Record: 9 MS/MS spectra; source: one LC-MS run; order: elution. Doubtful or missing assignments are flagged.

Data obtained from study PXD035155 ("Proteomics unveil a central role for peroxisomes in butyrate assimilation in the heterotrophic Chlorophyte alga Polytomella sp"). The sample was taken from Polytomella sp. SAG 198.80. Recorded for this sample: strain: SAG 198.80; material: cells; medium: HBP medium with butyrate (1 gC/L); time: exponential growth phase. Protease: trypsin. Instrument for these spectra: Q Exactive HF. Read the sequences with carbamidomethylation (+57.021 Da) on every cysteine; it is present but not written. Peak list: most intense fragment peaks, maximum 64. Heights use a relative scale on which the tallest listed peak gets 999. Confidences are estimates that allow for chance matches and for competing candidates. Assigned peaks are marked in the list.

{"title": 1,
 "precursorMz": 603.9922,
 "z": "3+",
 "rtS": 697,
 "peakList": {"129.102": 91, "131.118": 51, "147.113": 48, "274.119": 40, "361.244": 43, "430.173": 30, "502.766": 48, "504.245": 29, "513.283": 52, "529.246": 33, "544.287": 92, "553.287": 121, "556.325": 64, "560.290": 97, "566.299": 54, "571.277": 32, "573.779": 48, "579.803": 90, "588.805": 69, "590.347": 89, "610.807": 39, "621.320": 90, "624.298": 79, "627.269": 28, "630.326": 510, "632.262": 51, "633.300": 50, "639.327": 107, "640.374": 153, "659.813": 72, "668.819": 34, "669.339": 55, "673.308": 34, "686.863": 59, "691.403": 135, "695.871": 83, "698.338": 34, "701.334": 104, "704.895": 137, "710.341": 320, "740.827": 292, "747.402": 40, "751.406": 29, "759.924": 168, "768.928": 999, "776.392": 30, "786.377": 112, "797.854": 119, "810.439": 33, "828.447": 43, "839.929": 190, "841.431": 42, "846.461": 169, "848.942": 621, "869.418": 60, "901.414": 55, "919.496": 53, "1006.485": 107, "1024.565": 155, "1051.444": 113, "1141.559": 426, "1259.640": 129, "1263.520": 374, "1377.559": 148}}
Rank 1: none found

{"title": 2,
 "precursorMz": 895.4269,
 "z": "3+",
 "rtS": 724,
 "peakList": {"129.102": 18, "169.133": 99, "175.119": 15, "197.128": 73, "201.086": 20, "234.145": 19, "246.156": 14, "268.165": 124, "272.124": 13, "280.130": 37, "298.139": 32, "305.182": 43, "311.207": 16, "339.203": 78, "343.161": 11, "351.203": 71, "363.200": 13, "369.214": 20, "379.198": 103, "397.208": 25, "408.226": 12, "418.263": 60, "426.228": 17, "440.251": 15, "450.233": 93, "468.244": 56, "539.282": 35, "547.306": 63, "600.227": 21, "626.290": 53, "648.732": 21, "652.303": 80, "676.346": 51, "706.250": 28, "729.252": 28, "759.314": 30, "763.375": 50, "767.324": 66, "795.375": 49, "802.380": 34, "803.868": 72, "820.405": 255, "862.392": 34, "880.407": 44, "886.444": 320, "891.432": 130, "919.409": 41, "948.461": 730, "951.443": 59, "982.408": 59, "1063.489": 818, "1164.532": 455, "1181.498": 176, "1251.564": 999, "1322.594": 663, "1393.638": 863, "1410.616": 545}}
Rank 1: not identified

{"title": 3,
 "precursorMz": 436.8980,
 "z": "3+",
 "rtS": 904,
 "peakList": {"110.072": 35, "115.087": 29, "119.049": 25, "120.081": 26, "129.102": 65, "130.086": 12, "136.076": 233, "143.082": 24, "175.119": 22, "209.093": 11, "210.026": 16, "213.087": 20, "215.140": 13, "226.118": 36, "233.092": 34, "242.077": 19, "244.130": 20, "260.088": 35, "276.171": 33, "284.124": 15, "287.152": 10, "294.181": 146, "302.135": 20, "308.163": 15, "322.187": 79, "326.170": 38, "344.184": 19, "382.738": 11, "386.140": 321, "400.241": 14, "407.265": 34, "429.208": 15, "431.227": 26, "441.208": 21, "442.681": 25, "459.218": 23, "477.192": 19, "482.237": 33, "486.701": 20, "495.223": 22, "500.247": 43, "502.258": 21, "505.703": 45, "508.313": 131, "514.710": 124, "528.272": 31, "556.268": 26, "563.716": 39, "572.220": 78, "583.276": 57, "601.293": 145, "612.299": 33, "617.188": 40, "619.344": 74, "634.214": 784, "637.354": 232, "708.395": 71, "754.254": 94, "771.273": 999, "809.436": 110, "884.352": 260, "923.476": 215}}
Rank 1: no peptide assigned

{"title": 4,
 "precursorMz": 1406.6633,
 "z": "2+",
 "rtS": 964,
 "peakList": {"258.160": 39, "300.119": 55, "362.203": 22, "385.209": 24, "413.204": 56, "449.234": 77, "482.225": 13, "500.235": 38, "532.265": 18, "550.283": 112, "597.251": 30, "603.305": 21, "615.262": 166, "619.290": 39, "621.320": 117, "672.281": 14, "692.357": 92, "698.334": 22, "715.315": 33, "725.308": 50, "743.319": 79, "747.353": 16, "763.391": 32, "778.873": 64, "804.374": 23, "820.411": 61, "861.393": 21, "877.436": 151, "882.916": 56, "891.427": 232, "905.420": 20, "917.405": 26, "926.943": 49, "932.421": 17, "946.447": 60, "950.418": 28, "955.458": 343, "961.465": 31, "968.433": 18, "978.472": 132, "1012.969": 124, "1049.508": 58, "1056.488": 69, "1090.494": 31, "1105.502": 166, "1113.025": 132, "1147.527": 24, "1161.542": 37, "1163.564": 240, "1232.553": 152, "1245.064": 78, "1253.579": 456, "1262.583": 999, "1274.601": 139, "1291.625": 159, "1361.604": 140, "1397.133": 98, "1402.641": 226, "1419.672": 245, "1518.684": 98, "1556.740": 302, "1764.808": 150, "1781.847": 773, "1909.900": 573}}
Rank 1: not identified

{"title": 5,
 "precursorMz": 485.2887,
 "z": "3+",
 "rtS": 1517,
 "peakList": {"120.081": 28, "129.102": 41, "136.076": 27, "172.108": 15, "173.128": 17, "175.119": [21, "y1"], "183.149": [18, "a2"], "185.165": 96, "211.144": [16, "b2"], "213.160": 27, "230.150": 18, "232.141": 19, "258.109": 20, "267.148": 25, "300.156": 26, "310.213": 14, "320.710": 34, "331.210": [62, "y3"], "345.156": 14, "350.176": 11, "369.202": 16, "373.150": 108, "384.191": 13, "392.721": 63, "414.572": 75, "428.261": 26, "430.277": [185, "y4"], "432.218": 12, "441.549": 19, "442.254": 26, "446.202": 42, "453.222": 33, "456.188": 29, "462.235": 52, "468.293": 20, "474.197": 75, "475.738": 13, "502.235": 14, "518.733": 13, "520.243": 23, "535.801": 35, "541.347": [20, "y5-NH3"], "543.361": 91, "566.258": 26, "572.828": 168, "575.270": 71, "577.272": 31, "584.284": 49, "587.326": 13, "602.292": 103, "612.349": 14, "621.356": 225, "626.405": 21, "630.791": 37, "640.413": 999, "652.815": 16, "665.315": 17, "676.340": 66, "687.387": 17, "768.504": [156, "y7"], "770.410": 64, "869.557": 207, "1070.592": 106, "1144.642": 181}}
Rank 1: LPM[+15.9949]AEKLPKVGVR (toss-up, 50%)

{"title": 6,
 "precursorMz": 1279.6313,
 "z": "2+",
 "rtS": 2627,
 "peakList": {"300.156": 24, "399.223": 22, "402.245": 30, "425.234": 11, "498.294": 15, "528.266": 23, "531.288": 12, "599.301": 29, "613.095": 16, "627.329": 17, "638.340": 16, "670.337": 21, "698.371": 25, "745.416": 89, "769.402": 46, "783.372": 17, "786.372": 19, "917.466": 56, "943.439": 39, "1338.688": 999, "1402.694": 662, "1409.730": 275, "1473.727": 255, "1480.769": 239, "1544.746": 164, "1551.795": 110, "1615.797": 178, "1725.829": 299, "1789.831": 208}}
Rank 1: no peptide assigned

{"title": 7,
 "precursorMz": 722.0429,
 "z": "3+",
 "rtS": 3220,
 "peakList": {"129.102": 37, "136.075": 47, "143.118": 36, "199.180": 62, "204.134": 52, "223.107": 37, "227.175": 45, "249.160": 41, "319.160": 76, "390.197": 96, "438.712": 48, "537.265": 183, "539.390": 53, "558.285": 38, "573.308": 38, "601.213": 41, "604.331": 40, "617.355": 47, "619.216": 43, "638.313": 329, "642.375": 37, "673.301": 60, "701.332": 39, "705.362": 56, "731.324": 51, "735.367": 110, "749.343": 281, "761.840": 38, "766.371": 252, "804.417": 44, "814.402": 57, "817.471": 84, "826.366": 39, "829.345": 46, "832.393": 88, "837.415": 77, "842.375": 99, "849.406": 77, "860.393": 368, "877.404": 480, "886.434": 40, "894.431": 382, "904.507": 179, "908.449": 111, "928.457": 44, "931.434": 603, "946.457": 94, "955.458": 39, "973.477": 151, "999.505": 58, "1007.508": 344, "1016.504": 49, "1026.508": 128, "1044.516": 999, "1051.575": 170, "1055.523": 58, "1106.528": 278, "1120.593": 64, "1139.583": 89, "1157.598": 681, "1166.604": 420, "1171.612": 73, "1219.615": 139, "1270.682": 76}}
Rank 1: no peptide assigned

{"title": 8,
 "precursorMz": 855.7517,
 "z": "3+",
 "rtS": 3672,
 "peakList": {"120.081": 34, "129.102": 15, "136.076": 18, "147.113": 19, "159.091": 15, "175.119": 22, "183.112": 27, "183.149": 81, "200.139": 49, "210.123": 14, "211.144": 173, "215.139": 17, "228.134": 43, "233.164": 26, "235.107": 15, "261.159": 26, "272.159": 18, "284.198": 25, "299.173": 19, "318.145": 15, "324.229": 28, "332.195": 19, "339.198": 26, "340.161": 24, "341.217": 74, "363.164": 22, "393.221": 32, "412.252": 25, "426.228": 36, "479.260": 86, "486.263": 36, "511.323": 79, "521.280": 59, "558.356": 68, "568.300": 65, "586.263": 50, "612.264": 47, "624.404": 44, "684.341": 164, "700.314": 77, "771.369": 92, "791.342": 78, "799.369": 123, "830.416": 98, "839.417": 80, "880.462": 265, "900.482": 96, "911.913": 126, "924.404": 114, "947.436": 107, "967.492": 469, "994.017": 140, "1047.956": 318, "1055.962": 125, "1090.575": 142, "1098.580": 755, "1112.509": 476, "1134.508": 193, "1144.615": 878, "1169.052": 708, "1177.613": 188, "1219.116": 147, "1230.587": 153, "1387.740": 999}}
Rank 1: unknown

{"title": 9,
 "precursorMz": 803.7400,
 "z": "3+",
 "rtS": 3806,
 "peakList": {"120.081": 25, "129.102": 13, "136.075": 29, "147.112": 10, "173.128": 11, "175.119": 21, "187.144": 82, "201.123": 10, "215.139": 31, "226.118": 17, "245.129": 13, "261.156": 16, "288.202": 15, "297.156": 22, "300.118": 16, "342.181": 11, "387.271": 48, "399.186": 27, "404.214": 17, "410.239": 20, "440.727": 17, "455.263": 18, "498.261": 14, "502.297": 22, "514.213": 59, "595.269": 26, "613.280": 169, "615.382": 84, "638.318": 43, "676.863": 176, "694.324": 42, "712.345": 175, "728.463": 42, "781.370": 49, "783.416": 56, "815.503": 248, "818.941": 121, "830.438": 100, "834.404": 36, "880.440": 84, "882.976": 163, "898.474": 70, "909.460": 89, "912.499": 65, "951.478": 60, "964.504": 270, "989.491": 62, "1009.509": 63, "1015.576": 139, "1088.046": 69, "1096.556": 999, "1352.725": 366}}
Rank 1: unidentified